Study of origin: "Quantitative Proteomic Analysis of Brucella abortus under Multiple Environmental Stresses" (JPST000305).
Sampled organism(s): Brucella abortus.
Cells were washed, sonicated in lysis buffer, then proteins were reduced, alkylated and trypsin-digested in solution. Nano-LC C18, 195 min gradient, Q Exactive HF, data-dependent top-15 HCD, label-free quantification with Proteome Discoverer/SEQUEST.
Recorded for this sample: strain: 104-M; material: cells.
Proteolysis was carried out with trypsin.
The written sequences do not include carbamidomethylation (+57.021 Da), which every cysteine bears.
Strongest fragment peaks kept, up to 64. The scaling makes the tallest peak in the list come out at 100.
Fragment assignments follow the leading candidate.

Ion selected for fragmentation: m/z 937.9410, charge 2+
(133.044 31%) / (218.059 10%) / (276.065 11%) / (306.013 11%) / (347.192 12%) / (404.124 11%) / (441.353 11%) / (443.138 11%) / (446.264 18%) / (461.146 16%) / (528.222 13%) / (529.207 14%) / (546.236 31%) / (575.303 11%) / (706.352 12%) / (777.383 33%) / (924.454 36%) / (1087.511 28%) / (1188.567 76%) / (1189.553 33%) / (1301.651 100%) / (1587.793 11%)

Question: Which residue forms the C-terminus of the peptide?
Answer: Lysine (K).

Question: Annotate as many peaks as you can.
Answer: imm(C(cam)) at 133.044; int(GC) at 218.059; int(CD) at 276.065; y3 at 347.192; b4 at 404.124; b5-H2O at 443.138; y4 at 446.264; b5 at 461.146; y5 at 575.303; y6 at 706.352; y7 at 777.383; y8 at 924.454; y9 at 1087.511; y10 at 1188.567; y11 at 1301.651

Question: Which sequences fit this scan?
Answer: AGCDGILTYFAMEVAEK
How sure: near certain

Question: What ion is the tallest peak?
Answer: The ion y11 gives the peak at m/z 1301.651; it corresponds to the last 11 residues (LTYFAMEVAEK), charge 1+.

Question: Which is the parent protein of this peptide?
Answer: Delta-aminolevulinic acid dehydratase (hemB, Q57DZ2), residues 326 to 342.

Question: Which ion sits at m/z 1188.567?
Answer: The identity of the m/z 1188.567 peak is y10: the last 10 residues (TYFAMEVAEK), charge 1+.